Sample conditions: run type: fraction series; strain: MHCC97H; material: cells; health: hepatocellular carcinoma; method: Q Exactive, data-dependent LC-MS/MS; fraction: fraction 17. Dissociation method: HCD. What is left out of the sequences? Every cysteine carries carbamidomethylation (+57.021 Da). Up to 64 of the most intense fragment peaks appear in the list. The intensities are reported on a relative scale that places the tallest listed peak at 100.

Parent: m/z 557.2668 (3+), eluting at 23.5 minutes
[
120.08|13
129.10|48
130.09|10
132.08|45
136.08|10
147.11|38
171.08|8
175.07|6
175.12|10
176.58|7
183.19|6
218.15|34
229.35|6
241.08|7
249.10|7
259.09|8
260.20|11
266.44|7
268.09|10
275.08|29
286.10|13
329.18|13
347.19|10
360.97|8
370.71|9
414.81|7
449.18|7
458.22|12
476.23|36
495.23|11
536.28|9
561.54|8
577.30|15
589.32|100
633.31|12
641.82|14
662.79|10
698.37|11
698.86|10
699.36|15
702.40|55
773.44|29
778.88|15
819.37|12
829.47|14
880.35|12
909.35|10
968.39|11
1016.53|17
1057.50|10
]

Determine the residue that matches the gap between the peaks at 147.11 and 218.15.
The separation is 71.04, consistent with alanine (A) at residue mass 71.04.

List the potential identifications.
  NCIEHNEALLEEAK (0.99)

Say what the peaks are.
147.11 -> y1 | 218.15 -> y2 | 347.19 -> y3 | 476.23 -> y4 | 589.32 -> y5 | 702.40 -> y6 | 773.44 -> y7 | 1016.53 -> y9 | 577.30 -> y10++ | 641.82 -> y11++ | 698.37 -> y12++ | 275.08 -> b2 | 449.18 -> b7++ | 968.39 -> b8 | 129.10 -> y1-H2O | 130.09 -> y1-NH3 | 329.18 -> y3-H2O | 458.22 -> y4-H2O | 633.31 -> y11-NH3++ | 241.08 -> int. EE-H2O | 259.09 -> int. EE

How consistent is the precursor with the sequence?
With a calculated m/z of 557.2665, the error comes to +0.5 ppm.

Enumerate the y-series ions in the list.
y1, y2, y3, y4, y5, y6, y7, y9, y10, y11 and y12.

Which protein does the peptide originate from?
Receptor-interacting serine/threonine-protein kinase 1 (RIPK1, Q13546), residues 52 to 65.